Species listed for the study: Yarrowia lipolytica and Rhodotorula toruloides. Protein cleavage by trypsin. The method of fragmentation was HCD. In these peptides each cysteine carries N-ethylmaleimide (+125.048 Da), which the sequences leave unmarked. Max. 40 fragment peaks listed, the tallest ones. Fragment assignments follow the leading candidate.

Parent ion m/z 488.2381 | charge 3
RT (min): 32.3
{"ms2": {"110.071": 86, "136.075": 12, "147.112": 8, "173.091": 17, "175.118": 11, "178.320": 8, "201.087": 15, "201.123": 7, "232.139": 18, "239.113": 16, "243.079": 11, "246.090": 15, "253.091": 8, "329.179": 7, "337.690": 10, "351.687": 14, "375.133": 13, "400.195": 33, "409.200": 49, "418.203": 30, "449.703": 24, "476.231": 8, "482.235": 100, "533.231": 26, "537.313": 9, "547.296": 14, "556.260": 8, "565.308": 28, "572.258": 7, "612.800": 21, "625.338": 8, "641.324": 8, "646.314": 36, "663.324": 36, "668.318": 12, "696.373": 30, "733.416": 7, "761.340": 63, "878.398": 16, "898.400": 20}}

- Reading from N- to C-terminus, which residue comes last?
  R (arginine).

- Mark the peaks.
  175.118 is y1, 232.139 is y2, 418.203 is y4, 533.231 is y5, 646.314 is y6, 761.340 is y7, 898.400 is y8, 449.703 is y8²⁺, 556.260 is y10²⁺, 612.800 is y11²⁺, 663.324 is y12²⁺, 239.113 is b2, 565.308 is b5, 351.687 is b6²⁺, 409.200 is b7²⁺, 400.195 is y4-H2O, 547.296 is b5-H2O, 537.313 is a5, 482.235 is precursor-H2O³⁺, 253.091 is int HD, 329.179 is int TLN, 110.071 is immonium H

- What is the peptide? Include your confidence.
  HTLNVHDLDGEGR (99%)

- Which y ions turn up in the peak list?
  y1, y2, y4, y5, y6, y7, y8, y10, y11 and y12.

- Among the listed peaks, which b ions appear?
  b2, b5, b6 and b7.